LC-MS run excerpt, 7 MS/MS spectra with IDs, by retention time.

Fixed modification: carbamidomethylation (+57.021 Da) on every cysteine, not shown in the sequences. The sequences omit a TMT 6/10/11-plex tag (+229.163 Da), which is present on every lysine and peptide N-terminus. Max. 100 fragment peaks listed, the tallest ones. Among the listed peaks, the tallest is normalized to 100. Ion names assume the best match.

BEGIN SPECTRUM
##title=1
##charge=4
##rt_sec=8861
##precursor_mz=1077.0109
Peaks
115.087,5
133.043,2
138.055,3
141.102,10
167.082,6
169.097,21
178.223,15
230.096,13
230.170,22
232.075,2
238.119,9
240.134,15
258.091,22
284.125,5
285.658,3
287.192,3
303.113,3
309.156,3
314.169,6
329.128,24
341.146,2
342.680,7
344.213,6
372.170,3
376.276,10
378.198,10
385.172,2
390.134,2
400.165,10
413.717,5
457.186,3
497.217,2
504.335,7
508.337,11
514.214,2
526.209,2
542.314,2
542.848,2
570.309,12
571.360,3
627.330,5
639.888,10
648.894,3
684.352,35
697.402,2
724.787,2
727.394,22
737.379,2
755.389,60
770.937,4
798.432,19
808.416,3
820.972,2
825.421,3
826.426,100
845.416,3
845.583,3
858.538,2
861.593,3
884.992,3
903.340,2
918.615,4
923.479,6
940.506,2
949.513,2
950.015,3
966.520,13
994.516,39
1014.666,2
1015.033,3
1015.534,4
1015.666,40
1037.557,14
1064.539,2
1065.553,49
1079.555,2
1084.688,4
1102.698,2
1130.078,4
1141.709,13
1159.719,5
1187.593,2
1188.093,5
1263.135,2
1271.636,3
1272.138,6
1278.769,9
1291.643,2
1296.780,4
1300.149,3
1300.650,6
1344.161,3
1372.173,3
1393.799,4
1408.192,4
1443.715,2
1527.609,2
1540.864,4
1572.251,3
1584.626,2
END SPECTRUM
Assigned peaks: 376.276 y_1 +K; 504.335 y_2 +Q; 861.593 y_3 +K; 918.615 y_4 +G; 1015.666 y_5 +P; 508.337 y_5^2; 287.192 b_1 +G; 344.213 b_2 +G; 570.309 b_4 +PE; 627.330 b_5 +G; 684.352 b_6 +G; 755.389 b_7 +A; 826.426 b_8 +A; 923.479 b_9 +P; 994.516 b_10 +A; 1065.553 b_11 +A; 1084.688 y_6-H3PO4; 542.848 y_6-H3PO4^2; 1141.709 y_7-H3PO4; 571.360 y_7-H3PO4^2; 1278.769 y_8-H3PO4; 639.888 y_8-H3PO4^2; 1393.799 y_9-H3PO4; 697.402 y_9-H3PO4^2; 1540.864 y_10-H3PO4; 770.937 y_10-H3PO4^2; 884.992 y_12-H3PO4^2; 949.513 y_13-H3PO4^2; 1015.033 y_14-H3PO4^2; 1079.555 y_15-H3PO4^2; 1130.078 y_16-H3PO4^2; 1187.593 y_17-H3PO4^2; 1271.636 y_19-H3PO4^2; 1300.149 y_20-H3PO4^2; 1372.173 y_22-H3PO4^2; 737.379 b_7-H2O; 808.416 b_8-H2O; 542.314 a_4; 727.394 a_7; 798.432 a_8; 966.520 a_10; 1037.557 a_11; 141.102 int AP-CO; 169.097 int AP; 230.096 int PC-CO; 232.075 int CA; 240.134 int AAP; 258.091 int PC; 284.125 int GPE; 303.113 int CAA; 329.128 int APC; 341.146 int GPEG; 385.172 int PADT; 390.134 int EME; 400.165 int FDH; 457.186 int FDHG; 497.217 int PAAPC; 514.214 int PADTE; 133.043 imm. C(cam); 230.170 tag ion; 950.015 y_13-H3PO4^2 iso1; 1015.534 y_14-H3PO4^2 iso1; 1188.093 y_17-H3PO4^2 iso1; 1272.138 y_19-H3PO4^2 iso1; 1300.650 y_20-H3PO4^2 iso1
Top hit: GGPEGGAAPAAPCAAGSGPADTEMEEVFDHGS(+79.97)PGKQK
Confidence: secure, 99%
Alternative assignments: none in contention
Mass error: +0.5 ppm; Bond coverage: 15 of 36; Order taken from the database: P3-E4, P12-S32

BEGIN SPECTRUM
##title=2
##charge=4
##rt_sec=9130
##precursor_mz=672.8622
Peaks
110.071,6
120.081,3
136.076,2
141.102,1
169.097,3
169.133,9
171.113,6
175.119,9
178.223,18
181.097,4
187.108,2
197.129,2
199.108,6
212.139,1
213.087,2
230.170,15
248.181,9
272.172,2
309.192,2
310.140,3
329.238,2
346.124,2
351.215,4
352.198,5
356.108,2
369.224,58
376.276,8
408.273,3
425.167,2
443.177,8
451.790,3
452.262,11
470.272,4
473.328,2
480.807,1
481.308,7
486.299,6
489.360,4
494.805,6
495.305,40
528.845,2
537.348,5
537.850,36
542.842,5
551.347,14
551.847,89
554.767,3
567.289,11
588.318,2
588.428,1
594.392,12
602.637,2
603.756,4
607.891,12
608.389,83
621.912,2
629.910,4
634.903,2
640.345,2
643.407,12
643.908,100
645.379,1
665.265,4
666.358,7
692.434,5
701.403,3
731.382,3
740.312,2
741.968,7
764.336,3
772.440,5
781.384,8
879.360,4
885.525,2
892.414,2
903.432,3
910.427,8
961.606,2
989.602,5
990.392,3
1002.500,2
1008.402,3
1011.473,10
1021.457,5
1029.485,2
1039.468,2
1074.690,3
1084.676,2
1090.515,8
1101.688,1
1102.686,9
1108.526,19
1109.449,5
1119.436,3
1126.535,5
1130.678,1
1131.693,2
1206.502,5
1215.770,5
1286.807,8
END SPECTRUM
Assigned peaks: 175.119 y_1 +R; 272.172 y_2 +P; 369.224 y_3 +P; 665.265 y_5 +DT(+79.97); 764.336 y_6 +V; 879.360 y_7 +D; 1008.402 y_8 +E; 1109.449 y_9 +T; 1206.502 y_10 +P; 603.756 y_10^2; 329.238 b_1 +V; 408.273 b_3^2 +KE; 451.790 b_4^2 +S; 989.602 b_5 +S; 495.305 b_5^2; 1102.686 b_6 +I; 551.847 b_6^2; 1215.770 b_7 +I; 608.389 b_7^2; 1286.807 b_8 +A; 643.908 b_8^2; 692.434 b_9^2 +P; 741.968 b_10^2 +V; 351.215 y_3-H2O; 352.198 y_3-NH3; 452.262 y_4-H3PO4; 567.289 y_5-H3PO4; 666.358 y_6-H3PO4; 781.384 y_7-H3PO4; 910.427 y_8-H3PO4; 990.392 y_8-H2O; 1011.473 y_9-H3PO4; 1108.526 y_10-H3PO4; 554.767 y_10-H3PO4^2; 486.299 b_5-H2O^2; 1084.676 b_6-H2O; 542.842 b_6-H2O^2; 634.903 b_8-H2O^2; 961.606 a_5; 1074.690 a_6; 141.102 int AP-CO; 169.097 int AP; 169.133 int PV-CO; 171.113 int PT-CO; 181.097 int PT-H2O; 197.129 int PV; 199.108 int PT; 346.124 int TED; 443.177 int PTED; 230.170 tag ion
Top hit: VKESSIIAPVPTEDVDT(+79.97)PPR
Confidence: secure, 99%
Alternative assignments: none in contention
Mass error: +0.3 ppm; Bond coverage: 17 of 19; Order taken from the database: K2-E3, D16-T17

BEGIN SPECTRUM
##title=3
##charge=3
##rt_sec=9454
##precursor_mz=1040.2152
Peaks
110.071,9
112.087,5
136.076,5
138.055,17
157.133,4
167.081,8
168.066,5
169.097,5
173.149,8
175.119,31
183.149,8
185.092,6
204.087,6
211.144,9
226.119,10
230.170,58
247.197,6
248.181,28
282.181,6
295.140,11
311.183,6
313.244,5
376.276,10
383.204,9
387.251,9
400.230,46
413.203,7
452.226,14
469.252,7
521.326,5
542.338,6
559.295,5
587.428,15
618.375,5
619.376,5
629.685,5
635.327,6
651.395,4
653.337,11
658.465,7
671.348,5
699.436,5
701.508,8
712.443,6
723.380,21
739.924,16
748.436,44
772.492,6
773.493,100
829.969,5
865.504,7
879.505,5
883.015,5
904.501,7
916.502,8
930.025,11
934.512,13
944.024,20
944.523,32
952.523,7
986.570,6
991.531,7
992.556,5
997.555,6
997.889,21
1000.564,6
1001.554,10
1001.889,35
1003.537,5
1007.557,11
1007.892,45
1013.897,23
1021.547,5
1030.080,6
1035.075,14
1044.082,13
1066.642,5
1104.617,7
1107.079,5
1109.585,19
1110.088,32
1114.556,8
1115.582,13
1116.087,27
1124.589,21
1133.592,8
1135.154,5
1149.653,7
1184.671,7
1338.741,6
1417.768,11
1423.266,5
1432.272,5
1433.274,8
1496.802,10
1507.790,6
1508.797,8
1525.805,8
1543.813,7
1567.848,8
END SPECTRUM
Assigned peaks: 175.119 y_1 +R; 400.230 y_3 +PQ; 587.428 b_1 +K; 658.465 b_2 +A; 773.493 b_3 +D; 387.251 b_3^2; 542.338 b_6^2 +GPR; 748.436 b_10^2; 829.969 b_11^2 +Y; 879.505 b_12^2 +V; 944.024 b_13^2 +E; 1000.564 b_14^2 +L; 1044.082 b_15^2 +S; 1184.671 b_18^2 +PLA; 383.204 y_3-NH3; 469.252 y_4-H3PO4; 653.337 y_6-H3PO4; 934.512 y_9-H3PO4; 1021.547 y_10-H3PO4; 1525.805 y_14-H3PO4; 1124.589 y_21-H3PO4^2; 1066.642 b_6-NH3; 739.924 b_10-NH3^2; 1035.075 b_15-H2O^2; 1007.557 precursor-H3PO4^3; 282.181 int PLA; 311.183 int GPR; 413.203 int PSLD; 112.087 imm. R-NH3; 136.076 imm. Y; 230.170 tag ion; 944.523 b_13^2 iso1
Top hit: KADGPRPSLDYVELSPLAPSS(+79.97)PQR
Confidence: probable, 85%
Alternative assignments: KADGPRPSLDYVELS(+79.97)PLAPSSPQR (outside chance, 10%)
The doubt is over which residue is modified.
Mass error: -0.9 ppm; Bond coverage: 13 of 23; Order taken from the database: G4-R6, P7-D10, P16-A18, P19-S21, P22-Q23

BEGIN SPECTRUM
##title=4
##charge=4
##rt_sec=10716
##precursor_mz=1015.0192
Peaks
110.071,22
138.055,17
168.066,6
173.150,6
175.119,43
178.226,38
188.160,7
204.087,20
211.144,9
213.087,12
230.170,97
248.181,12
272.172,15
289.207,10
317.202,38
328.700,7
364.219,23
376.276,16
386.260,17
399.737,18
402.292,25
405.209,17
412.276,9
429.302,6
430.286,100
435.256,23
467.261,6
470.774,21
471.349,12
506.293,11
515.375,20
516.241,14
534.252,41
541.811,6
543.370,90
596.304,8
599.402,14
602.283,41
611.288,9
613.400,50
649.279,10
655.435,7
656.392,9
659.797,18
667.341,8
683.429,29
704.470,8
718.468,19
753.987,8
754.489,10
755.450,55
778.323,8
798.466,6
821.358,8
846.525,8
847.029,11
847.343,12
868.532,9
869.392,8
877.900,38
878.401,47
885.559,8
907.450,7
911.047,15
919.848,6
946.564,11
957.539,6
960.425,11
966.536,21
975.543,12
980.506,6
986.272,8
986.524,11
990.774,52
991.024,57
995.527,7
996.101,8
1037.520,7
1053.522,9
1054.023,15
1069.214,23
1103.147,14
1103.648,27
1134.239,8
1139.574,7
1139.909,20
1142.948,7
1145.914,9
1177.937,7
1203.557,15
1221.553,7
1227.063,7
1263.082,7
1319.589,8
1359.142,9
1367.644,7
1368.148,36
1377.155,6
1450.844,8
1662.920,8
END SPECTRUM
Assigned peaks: 175.119 y_1 +R; 405.209 y_3 +TE; 534.252 y_4 +E; 649.279 y_5 +D; 778.323 y_6 +E; 317.202 b_1 +S; 430.286 b_2 +L; 543.370 b_3 +I; 755.450 b_5 +PD; 868.532 b_6 +I; 613.400 b_7^2 +K; 718.468 b_9^2 +PL; 753.987 b_10^2 +A; 846.525 b_12^2 +GQ; 911.047 b_13^2 +E; 946.564 b_14^2 +A; 996.101 b_15^2 +V; 1103.147 b_17^2 +VD; 516.241 y_4-H2O; 847.343 y_7-H3PO4; 960.425 y_8-H3PO4; 1203.557 y_10-H3PO4; 602.283 y_10-H3PO4^2; 659.797 y_11-H3PO4^2; 821.358 y_14-H3PO4^2; 877.900 y_15-H3PO4^2; 1227.063 y_22-H3PO4^2; 1367.644 y_25-H3PO4^2; 412.276 b_2-H2O; 289.207 a_1; 402.292 a_2; 515.375 a_3; 211.144 int IP; 213.087 int PD; 467.261 int PLAGQ; 471.349 int IK; 596.304 int PLAGQE; 683.429 int PDIK; 110.071 imm. H; 230.170 tag ion; 754.489 b_10^2 iso1; 847.029 b_12^2 iso1; 878.401 y_15-H3PO4^2 iso1; 1103.648 b_17^2 iso1
Top hit: SLIPDIKPLAGQEAVVDLHADDSRIS(+79.97)EDETER
Confidence: probable, 90%
Alternative assignments: SLIPDIKPLAGQEAVVDLHADDS(+79.97)RISEDETER (outside chance, 10%)
The doubt is over which residue is modified.
Mass error: +0.5 ppm; Bond coverage: 18 of 31; Order taken from the database: P4-D5, P8-L9, G11-Q12, V16-D17, L18-S26, T30-E31

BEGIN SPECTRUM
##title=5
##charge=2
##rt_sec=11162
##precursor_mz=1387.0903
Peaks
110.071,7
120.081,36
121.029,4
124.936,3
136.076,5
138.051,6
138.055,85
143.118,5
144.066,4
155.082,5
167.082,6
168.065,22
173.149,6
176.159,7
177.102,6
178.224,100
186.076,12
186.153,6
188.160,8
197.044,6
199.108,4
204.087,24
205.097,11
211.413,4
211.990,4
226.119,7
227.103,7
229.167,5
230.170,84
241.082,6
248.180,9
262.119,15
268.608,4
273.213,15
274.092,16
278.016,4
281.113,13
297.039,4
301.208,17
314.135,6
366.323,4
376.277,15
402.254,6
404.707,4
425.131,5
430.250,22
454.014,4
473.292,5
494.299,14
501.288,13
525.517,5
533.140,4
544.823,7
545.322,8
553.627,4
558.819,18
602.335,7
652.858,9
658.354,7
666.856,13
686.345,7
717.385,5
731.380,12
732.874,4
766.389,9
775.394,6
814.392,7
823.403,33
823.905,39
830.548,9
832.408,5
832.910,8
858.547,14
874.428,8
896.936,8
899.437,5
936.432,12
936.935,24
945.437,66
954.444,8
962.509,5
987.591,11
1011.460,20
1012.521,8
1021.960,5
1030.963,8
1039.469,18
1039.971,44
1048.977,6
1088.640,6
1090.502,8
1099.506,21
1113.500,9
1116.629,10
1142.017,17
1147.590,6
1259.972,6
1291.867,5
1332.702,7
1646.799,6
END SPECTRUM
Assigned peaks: 281.113 y_2 +FD; 301.208 b_1 +A; 430.250 b_2 +E; 501.288 b_3 +A; 858.547 b_4 +K; 987.591 b_5 +E; 1116.629 b_6 +E; 1332.702 b_8 +SE; 823.403 b_11-H3PO4^2; 945.437 b_13-H3PO4^2; 1039.469 b_15-H3PO4^2; 273.213 a_1; 402.254 a_2; 473.292 a_3; 830.548 a_4; 1088.640 a_6; 262.119 int GFG; 120.081 imm. F; 230.170 tag ion; 823.905 b_11-H3PO4^2 iso1; 1039.971 b_15-H3PO4^2 iso1
Top hit: AEAKEESEES(+79.97)DEDMGFGLFD
Confidence: secure, 99%
Alternative assignments: none in contention
Mass error: -3.8 ppm; Bond coverage: 8 of 19; Order taken from the database: S7-E8, E9-L18, F19-D20

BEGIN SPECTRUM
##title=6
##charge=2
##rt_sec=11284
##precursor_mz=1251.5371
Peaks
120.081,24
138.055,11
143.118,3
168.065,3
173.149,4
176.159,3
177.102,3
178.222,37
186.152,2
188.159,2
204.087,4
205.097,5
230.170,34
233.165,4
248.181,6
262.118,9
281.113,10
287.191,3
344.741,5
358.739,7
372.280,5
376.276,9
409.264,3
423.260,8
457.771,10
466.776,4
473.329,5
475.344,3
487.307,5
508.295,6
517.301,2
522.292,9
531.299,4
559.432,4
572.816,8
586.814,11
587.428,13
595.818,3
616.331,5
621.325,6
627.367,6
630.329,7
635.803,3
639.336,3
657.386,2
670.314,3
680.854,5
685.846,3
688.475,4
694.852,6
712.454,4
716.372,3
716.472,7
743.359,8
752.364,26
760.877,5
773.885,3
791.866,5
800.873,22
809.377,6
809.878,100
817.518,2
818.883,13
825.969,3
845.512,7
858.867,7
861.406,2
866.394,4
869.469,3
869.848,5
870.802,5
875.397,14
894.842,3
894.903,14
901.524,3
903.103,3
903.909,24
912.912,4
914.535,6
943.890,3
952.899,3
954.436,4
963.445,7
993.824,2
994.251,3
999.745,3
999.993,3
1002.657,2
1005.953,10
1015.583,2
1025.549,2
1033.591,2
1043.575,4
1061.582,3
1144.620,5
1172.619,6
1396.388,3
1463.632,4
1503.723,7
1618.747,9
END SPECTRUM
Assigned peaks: 281.113 y_2 +FD; 587.428 b_1 +K; 716.472 b_2 +E; 845.512 b_3 +E; 858.867 b_10^2; 952.899 b_12^2 +MG; 914.535 b_4-H3PO4; 1043.575 b_5-H3PO4; 1172.619 b_6-H3PO4; 694.852 b_8-H3PO4^2; 1503.723 b_9-H3PO4; 752.364 b_9-H3PO4^2; 1618.747 b_10-H3PO4; 809.878 b_10-H3PO4^2; 875.397 b_11-H3PO4^2; 903.909 b_12-H3PO4^2; 943.890 b_12-H2O^2; 1005.953 b_14-H3PO4^2; 559.432 a_1; 688.475 a_2; 817.518 a_3; 262.118 int GFG; 120.081 imm. F; 230.170 tag ion
Top hit: KEES(+79.97)EESEDDMGFGLFD
Confidence: secure, 98%
Alternative assignments: none in contention
Mass error: -0.1 ppm; Bond coverage: 6 of 16; Order taken from the database: S4-D10, M11-G12, F13-L15, F16-D17

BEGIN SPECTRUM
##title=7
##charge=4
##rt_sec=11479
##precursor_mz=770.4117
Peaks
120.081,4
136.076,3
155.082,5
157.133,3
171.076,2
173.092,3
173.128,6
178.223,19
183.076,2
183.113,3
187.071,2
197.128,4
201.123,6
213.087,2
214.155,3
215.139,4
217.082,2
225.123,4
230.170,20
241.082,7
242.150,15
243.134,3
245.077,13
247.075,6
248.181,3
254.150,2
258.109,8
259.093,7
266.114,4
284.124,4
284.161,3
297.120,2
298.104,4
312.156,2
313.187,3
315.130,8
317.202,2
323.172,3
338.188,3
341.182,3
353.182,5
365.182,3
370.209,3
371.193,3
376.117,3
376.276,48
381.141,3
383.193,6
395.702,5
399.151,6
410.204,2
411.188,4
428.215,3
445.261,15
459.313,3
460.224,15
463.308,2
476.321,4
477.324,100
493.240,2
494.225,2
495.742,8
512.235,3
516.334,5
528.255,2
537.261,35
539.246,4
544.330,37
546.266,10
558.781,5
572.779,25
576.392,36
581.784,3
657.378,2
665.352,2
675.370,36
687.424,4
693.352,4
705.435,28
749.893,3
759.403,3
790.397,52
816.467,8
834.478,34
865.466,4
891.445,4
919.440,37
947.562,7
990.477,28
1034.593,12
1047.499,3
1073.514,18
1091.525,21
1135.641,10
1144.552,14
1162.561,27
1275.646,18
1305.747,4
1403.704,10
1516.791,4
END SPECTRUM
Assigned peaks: 376.276 y_1 +K; 477.324 y_2 +T; 576.392 y_3 +V; 705.435 y_4 +E; 834.478 y_5 +E; 947.562 y_6 +I; 1034.593 y_7 +S; 1135.641 y_8 +T; 1305.747 y_10 +GL; 317.202 b_1 +S; 445.261 b_2 +Q; 544.330 b_3 +V; 675.370 b_4 +M; 790.397 b_5 +D; 919.440 b_6 +E; 990.477 b_7 +A; 1091.525 b_8 +T; 1162.561 b_9 +A; 1275.646 b_10 +L; 1403.704 b_11 +Q; 1516.791 b_12 +L; 459.313 y_2-H2O; 687.424 y_4-H2O; 816.467 y_5-H2O; 1073.514 b_8-H2O; 1144.552 b_9-H2O; 516.334 a_3; 891.445 a_6; 155.082 int AT-H2O; 173.092 int AT; 173.128 int SI-CO; 183.113 int SI-H2O; 187.071 int EG; 197.128 int LT-H2O; 201.123 int SI; 214.155 int LQ-CO; 215.139 int LT; 217.082 int DE-CO; 225.123 int IE-H2O; 241.082 int EE-H2O; 242.150 int LQ; 243.134 int IE; 245.077 int DE; 247.075 int MD; 258.109 int QE; 259.093 int EE; 297.120 int QEG-H2O; 313.187 int ALQ; 315.130 int QEG; 353.182 int LQE-H2O; 370.209 int QLQ; 371.193 int LQE; 376.117 int MDE; 428.215 int LQEG; 230.170 tag ion
Top hit: SQVMDEATALQLQEGLTSIEEVTK
Confidence: secure, 99%
Alternative assignments: none in contention
Mass error: -1.0 ppm; Bond coverage: 21 of 23; Order taken from the database: Q13-E14, G15-L16

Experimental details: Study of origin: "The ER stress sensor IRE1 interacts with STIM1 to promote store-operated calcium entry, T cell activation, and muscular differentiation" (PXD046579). Organism of origin: Mus musculus. Proteins were cut into peptides with trypsin. Instrument: Orbitrap Fusion Lumos; fragmentation: HCD.